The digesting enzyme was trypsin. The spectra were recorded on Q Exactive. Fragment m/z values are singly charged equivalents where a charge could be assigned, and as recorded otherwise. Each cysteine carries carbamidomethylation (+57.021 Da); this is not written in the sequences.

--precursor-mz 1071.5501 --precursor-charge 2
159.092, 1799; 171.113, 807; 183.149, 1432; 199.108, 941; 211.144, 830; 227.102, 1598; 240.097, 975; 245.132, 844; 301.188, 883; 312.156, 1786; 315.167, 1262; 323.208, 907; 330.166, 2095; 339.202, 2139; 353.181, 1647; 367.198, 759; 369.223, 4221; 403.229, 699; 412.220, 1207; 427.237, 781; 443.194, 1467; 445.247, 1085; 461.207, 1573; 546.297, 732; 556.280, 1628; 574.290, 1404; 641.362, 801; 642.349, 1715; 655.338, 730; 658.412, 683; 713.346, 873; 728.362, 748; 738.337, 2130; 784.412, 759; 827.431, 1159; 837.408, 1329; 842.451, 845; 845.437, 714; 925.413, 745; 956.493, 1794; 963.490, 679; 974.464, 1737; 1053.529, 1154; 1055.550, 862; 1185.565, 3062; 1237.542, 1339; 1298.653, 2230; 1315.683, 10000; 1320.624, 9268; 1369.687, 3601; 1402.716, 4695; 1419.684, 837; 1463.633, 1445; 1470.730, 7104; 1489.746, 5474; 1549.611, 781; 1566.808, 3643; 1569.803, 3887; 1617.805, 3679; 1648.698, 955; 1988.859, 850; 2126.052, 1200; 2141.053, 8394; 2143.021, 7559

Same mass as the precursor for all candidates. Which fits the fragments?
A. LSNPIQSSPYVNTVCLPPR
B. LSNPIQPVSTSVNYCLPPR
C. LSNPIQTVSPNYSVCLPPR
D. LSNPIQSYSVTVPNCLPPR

Answer A: LSNPIQSSPYVNTVCLPPR. The b and y ion matches total 12 for A, 6 for B, 6 for C and 7 for D.

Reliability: 0.99
Ions assigned:
369.223: y3
642.349: y5
842.451: y7
956.493: y8
1055.550: y9
1315.683: y11
1402.716: y12
1489.746: y13
1617.805: y14
315.167: b3
412.220: b4
827.431: b8
1298.653: y11-NH3
339.202: int PIQ